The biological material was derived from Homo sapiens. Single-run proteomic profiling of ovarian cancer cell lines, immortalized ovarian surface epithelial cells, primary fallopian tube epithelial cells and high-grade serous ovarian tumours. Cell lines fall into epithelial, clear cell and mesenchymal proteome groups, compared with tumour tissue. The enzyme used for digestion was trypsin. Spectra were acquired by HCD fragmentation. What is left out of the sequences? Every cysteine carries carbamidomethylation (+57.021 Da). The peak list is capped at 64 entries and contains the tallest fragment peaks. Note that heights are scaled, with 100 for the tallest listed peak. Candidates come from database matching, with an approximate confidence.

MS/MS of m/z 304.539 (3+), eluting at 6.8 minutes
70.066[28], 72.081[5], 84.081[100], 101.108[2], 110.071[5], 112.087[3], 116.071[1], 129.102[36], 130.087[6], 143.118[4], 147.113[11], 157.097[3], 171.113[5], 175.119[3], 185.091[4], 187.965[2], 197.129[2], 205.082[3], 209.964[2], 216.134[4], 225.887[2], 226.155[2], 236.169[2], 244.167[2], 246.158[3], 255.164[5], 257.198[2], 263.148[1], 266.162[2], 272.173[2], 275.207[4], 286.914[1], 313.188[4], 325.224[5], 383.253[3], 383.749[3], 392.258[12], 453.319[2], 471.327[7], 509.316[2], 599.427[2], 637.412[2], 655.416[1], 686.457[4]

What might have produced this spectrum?
KPSKPVKK
Estimated confidence: confident, 99%

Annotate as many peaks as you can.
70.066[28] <imm(P)>, 72.081[5] <imm(V)>, 84.081[100] <imm(K-17)>, 101.108[2] <a1>, 110.071[5] <?>, 112.087[3] <?>, 116.071[1] <?>, 129.102[36] <y1-18>, 130.087[6] <y1-17>, 143.118[4] <?>, 147.113[11] <y1>, 157.097[3] <b3^2>, 171.113[5] <?>, 175.119[3] <?>, 185.091[4] <?>, 187.965[2] <?>, 197.129[2] <?>, 205.082[3] <?>, 209.964[2] <?>, 216.134[4] <?>, 225.887[2] <?>, 226.155[2] <b2>, 236.169[2] <y4^2>, 244.167[2] <?>, 246.158[3] <?>, 255.164[5] <?>, 257.198[2] <y2-18>, 263.148[1] <?>, 266.162[2] <?>, 272.173[2] <?>, 275.207[4] <y2>, 286.914[1] <?>, 313.188[4] <b3>, 325.224[5] <KPV internal>, 383.253[3] <b7^2>, 383.749[3] <y7-17^2>, 392.258[12] <y7^2>, 453.319[2] <y4-18>, 471.327[7] <y4>, 509.316[2] <?>, 599.427[2] <y5>, 637.412[2] <?>, 655.416[1] <?>, 686.457[4] <y6>

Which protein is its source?
Vascular endothelial zinc finger 1 (VEZF1, Q14119), residues 165 to 172.

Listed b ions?
b2, b3 and b7.

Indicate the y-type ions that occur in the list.
y1, y2, y4, y5, y6 and y7.